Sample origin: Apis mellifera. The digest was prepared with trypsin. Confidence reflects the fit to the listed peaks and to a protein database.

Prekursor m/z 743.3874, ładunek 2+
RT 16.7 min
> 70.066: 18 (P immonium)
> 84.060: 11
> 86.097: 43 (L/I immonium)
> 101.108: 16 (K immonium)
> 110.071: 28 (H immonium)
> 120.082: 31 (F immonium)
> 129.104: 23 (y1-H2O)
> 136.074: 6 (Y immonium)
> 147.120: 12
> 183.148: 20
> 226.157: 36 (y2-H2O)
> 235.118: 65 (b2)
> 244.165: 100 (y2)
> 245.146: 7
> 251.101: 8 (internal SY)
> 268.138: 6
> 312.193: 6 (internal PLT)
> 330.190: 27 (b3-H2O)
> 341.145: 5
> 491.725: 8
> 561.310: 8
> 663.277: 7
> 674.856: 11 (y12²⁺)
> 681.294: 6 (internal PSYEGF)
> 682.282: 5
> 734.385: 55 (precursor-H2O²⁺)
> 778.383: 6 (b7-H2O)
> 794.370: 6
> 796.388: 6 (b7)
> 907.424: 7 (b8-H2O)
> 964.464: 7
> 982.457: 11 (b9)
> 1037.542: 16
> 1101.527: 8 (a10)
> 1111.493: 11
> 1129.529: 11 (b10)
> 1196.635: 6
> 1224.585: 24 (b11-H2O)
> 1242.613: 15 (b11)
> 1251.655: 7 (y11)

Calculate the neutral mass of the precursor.
A neutral mass of 1484.760 Da follows from (m/z − 1.00728) × 2.

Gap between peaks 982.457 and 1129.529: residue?
Delta = 147.072; match: phenylalanine (F) (residue mass 147.068).

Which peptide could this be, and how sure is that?
HPLTPSYEGFIPK (almost certain)

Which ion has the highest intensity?
The ion y2 accounts for m/z 244.165: the last 2 residues (PK), charge 1+.

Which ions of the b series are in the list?
b2, b7, b9, b10 and b11.